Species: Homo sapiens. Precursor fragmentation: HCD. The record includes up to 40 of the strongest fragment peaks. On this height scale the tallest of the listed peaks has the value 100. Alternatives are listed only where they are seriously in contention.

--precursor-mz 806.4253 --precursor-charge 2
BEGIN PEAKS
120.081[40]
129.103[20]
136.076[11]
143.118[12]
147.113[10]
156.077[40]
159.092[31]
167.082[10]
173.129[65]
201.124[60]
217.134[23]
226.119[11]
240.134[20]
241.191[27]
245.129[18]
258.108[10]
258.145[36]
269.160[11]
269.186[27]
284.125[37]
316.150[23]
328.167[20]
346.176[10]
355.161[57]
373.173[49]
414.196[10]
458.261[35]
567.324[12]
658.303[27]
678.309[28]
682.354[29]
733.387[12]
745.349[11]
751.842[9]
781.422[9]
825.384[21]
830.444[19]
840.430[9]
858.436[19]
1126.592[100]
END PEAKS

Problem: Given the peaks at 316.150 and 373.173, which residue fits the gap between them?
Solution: Here the gap is 57.023, a match for glycine (G) with its residue mass of 57.021.

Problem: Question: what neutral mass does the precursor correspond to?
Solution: 1610.836 Da [(m/z − 1.00728) × 2].

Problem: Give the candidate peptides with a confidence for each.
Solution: SLDGIPFTVDAGGLIH
Conf.: very strong, 99%
Lower-ranked matches: n/a

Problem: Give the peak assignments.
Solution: 120.081 -> Imm-F | 156.077 -> y1 | 173.129 -> a2 | 201.124 -> b2 | 217.134 -> int PF-CO | 245.129 -> int PF | 269.160 -> y2 | 316.150 -> b3 | 328.167 -> int PFT-H2O | 346.176 -> int PFT | 355.161 -> b4-H2O | 373.173 -> b4 | 567.324 -> y6 | 682.354 -> y7 | 781.422 -> y8 | 1126.592 -> y11